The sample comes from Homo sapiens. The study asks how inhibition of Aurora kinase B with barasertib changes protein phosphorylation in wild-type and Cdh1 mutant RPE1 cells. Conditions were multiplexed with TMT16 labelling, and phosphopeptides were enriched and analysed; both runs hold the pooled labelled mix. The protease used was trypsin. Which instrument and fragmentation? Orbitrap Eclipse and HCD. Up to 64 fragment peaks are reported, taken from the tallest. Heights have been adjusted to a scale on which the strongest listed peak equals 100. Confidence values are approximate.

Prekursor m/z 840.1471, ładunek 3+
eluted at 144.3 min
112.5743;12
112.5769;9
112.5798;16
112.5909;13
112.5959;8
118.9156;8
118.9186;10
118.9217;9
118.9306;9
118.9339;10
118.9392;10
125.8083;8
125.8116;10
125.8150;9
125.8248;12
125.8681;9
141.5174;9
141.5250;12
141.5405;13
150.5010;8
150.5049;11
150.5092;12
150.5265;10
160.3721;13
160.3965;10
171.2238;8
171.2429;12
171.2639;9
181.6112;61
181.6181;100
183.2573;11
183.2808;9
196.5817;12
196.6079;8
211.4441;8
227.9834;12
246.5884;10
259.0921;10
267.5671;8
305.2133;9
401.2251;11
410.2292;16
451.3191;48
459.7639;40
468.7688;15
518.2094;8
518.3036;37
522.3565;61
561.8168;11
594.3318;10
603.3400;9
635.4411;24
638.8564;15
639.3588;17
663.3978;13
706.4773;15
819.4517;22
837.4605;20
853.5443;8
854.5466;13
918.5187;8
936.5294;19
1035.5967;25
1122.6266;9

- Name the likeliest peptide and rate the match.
  [TMTpro]-ASTVSSVVSTAEEIFAIAK[TMTpro] (confidence 99%)

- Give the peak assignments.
  y1 451.3191
y2 522.3565
y3 635.4411
y4 706.4773
y5 853.5443
b4 663.3978
b6 837.4605
b7 936.5294
b8 1035.5967
b9 1122.6266
b6-H2O 819.4517
b7-H2O 918.5187
tag ion 305.2133

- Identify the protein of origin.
  DNA polymerase kappa (POLK, Q9UBT6), residues 471 to 489.

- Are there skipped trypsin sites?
  There are none.

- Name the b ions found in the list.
  b4, b6, b7, b8 and b9.

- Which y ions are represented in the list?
  y1, y2, y3, y4 and y5.